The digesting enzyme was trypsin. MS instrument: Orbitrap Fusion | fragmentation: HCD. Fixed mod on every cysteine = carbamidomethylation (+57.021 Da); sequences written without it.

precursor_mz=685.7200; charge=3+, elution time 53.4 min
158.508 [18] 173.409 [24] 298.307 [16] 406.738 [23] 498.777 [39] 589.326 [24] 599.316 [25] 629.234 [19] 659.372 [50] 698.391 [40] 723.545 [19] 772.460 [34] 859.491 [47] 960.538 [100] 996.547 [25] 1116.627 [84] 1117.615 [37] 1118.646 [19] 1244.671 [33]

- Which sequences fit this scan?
  QAGLTQVLQGVTSIEEILR
Match probability: 99%

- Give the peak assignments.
  659.372 = y5, 772.460 = y6, 859.491 = y7, 960.538 = y8, 1116.627 = y10, 1244.671 = y11, 599.316 = b6, 698.391 = b7, 996.547 = b10

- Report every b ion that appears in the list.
  b6, b7 and b10.

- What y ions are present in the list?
  y5, y6, y7, y8, y10 and y11.